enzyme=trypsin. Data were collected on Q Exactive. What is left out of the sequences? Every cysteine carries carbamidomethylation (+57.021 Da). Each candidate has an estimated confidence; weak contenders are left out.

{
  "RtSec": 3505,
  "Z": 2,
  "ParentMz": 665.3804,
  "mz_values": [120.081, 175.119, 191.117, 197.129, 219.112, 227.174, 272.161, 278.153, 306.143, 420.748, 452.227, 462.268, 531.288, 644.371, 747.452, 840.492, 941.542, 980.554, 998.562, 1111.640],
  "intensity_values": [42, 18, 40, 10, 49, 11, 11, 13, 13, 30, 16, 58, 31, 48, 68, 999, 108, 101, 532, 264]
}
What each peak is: 175.12 -> y1 +R; 531.29 -> y4 +LQD; 644.37 -> y5 +I; 840.49 -> y7 +PV; 420.75 -> y7 2+; 941.54 -> y8 +T; 998.56 -> y9 +G; 1111.64 -> y10 +L; 219.11 -> b2 +AF; 462.27 -> y8-H2O 2+; 980.55 -> y9-H2O; 191.12 -> a2; 197.13 -> internal-PV; 227.17 -> internal-IL; 272.16 -> internal-LGT; 120.08 -> F immonium
Match: AFLGTPVILQDR, high, 99%
Molecular formula: C61H100N16O17 | Calculated monoisotopic mass: 1328.7452 Da | Error: +0.8 ppm | Intensity explained: 96% | Bonds covered: 7 of 11 | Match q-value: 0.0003 | Observed mass: 1328.746 Da